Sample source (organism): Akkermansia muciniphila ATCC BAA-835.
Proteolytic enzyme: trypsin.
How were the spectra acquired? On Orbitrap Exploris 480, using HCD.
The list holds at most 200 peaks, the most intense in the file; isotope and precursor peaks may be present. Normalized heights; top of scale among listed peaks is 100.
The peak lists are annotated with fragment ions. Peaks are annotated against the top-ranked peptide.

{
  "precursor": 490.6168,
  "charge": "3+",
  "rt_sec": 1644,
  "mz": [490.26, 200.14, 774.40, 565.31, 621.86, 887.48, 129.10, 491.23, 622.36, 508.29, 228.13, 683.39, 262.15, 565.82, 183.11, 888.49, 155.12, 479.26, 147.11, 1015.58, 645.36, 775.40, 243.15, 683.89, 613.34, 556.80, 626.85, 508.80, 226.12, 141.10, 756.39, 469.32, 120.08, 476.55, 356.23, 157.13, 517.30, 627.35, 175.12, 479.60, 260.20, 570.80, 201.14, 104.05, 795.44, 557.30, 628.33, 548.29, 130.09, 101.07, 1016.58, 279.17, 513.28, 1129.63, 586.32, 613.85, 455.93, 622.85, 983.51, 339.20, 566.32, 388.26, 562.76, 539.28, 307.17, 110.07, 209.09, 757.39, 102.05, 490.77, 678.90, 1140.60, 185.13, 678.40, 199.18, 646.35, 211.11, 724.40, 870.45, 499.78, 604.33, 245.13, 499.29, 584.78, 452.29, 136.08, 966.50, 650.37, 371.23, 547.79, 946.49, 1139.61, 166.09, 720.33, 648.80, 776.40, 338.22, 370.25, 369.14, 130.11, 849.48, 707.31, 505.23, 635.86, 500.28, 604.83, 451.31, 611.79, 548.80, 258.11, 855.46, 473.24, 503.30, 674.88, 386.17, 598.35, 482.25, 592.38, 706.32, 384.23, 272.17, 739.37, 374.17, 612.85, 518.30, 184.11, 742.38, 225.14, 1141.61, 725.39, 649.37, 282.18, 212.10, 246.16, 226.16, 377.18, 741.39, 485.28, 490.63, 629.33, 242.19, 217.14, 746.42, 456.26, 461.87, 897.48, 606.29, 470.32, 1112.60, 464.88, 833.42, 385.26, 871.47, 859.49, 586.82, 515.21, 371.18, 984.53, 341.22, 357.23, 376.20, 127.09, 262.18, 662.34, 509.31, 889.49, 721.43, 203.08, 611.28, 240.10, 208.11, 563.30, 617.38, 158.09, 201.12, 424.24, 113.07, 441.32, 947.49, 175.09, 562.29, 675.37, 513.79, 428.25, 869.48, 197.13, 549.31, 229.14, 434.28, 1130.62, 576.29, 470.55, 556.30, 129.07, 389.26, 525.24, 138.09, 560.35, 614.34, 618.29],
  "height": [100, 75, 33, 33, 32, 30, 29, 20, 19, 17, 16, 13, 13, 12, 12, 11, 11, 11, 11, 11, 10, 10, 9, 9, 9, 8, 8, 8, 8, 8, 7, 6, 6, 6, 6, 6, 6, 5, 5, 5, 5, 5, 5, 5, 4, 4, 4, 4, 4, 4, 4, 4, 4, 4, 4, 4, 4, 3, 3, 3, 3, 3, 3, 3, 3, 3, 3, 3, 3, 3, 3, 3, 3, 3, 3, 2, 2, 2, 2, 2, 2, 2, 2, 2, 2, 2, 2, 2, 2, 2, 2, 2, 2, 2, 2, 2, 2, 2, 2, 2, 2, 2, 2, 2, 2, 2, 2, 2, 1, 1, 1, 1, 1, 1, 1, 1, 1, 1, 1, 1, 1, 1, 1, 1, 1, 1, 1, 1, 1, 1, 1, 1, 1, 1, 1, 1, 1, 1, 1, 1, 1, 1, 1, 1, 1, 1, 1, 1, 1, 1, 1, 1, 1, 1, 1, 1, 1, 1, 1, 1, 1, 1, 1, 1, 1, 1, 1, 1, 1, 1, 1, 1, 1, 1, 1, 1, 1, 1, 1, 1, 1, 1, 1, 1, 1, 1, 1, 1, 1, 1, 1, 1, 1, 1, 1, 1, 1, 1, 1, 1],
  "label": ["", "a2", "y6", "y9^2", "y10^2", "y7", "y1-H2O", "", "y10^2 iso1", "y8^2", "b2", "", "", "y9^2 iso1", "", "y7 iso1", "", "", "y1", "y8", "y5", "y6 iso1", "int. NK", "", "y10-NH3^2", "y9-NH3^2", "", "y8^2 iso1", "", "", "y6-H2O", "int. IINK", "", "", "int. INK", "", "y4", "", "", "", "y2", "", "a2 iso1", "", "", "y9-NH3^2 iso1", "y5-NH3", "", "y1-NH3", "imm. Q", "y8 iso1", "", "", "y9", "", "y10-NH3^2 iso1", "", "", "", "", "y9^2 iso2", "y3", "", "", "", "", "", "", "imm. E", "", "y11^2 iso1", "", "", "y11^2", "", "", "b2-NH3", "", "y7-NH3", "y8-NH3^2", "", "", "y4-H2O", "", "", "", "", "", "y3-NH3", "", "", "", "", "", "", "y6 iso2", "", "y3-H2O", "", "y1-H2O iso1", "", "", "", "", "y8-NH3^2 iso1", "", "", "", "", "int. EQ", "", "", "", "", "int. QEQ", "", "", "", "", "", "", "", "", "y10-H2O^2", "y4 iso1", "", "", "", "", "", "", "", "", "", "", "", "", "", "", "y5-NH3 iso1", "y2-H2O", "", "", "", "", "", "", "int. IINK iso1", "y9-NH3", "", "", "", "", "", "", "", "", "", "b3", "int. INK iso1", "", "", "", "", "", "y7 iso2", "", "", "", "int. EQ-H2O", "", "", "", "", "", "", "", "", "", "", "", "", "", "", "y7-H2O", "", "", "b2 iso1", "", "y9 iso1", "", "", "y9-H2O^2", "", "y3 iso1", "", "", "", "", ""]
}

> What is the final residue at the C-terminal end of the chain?
Lysine, i.e. K.

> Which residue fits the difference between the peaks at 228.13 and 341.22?
That is a gap of 113.09, so it matches leucine or isoleucine (L/I) (residue mass 113.08).

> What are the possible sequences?
NIINKIEQEQLK (prob. 99%)

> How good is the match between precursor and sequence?
That is an error of +2.5 ppm, since the calculated m/z is 490.6156.

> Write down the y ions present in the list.
y1, y2, y3, y4, y5, y6, y7, y8, y9, y10 and y11.